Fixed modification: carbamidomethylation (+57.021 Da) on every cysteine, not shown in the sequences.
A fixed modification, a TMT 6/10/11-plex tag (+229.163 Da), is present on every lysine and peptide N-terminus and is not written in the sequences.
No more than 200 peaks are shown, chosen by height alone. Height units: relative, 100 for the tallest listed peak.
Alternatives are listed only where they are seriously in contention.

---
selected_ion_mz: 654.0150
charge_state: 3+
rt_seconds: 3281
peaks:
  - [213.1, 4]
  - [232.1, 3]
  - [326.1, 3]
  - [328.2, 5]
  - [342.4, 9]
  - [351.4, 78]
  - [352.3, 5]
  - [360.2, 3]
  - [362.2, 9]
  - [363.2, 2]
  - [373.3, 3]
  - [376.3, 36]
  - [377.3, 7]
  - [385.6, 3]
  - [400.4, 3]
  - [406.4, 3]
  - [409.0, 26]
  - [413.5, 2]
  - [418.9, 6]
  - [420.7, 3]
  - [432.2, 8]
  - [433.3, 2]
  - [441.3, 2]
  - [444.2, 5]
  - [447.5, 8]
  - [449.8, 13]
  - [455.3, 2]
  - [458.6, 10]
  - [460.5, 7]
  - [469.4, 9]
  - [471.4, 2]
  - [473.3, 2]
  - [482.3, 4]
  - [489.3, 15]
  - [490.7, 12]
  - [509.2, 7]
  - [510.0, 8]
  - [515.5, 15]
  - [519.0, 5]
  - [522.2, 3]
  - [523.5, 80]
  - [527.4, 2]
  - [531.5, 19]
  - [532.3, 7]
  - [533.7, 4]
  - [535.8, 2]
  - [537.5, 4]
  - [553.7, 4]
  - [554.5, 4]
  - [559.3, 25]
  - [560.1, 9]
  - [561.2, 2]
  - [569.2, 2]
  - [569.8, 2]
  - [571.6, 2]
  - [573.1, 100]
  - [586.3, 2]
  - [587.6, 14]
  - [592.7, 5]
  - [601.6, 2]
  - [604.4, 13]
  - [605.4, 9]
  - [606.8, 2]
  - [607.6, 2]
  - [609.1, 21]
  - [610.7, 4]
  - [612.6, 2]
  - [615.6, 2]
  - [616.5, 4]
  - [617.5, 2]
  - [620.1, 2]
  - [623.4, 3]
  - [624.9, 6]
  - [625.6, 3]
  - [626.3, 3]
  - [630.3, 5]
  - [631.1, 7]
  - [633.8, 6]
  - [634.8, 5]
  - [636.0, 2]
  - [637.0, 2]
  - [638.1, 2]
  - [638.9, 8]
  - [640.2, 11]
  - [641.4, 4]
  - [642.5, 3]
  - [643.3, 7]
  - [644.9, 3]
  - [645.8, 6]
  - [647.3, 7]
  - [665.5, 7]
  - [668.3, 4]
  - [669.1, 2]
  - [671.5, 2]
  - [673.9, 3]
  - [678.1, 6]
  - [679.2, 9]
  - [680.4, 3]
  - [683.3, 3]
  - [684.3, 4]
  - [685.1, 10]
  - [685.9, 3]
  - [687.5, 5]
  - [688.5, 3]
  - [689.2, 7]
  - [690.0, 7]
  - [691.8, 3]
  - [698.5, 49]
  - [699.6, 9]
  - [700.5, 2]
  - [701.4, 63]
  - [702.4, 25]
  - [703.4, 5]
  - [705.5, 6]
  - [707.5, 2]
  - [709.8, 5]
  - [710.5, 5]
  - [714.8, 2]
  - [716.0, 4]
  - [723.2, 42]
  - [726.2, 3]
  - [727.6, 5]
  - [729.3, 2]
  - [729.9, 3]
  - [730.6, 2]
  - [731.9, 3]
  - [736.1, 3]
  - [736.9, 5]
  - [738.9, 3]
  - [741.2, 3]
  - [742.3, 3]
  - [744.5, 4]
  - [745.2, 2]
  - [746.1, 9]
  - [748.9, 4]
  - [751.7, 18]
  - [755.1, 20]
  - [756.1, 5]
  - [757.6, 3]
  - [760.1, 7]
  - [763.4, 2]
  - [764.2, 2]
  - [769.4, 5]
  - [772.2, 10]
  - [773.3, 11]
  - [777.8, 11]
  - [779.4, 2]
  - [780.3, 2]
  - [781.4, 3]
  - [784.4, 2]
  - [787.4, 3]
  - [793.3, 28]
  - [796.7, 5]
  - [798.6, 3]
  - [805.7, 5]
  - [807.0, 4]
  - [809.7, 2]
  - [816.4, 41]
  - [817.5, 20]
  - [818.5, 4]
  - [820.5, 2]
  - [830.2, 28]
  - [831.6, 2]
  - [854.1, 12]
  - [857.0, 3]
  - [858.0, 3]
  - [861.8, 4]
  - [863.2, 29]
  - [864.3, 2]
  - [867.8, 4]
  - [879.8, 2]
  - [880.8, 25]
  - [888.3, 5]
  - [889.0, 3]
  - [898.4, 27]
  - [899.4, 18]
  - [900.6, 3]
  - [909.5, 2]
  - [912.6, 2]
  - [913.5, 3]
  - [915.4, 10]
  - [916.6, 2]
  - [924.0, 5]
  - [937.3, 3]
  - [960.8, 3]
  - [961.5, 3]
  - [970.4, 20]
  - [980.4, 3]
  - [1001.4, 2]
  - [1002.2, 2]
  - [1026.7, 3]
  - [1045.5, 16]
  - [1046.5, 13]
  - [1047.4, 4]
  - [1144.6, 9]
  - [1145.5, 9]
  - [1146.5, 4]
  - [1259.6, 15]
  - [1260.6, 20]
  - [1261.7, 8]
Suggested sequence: DNEYFFVDPDLK
Confidence: 90%
Other contenders: none in contention
Formula: C86[13C]8H136N16[15N]2O27
Calculated monoisotopic mass: 1959.0031 Da
Precursor error: +10.2 ppm
Bond coverage: 8 of 11
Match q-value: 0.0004
Protein's organism: Homo sapiens
Residues whose order the peaks leave open: D1-N2, E3-F5
Fragment ions:
351.4 → y4²⁺
376.3 → y1
377.3 → y1+i
458.6 → y6²⁺
489.3 → y2
523.5 → b6²⁺
573.1 → b7²⁺
604.4 → y3
701.4 → y4
702.4 → y4+i
751.7 → y10²⁺
816.4 → y5
817.5 → y5+i
898.4 → b5
899.4 → b5+i
1045.5 → b6
1046.5 → b6+i
1144.6 → b7
1259.6 → b8

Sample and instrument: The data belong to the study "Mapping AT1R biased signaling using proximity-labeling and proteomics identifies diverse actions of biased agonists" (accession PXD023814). Species sampled: Homo sapiens. The study maps proteins near the angiotensin II type 1 receptor (AT1R) after stimulation with six ligands of different bias (full agonist, partial agonist, G protein-biased and beta-arrestin-biased agonists) at 90 s, 10 min and 60 min, using APEX peroxidase proximity labeling in receptor-overexpressing cells. Biotinylated proteins were enriched and quantified by multiplexed TMT proteomics, with four independent experiments per time point. Doxycycline-induced AT1R-APEX cells, biotin-phenol/H2O2 labeling, TCA precipitation, streptavidin enrichment, LysC/trypsin on-bead digestion, SL-TMT labeling and pooling, Sep-Pak C18; Orbitrap Fusion / Fusion Lumos LC-MS/MS. Sample conditions: material: cells (streptavidin-enriched proximity-labeled proteins); genotype: doxycycline-inducible AT1R-APEX overexpression; extract: biotin-streptavidin enrichment; method: TMT multiplexed labeling, Orbitrap. Protein digestion was performed with trypsin. Fragmentation type: CID. MS2 resolution: low (0.5 m/z tolerance).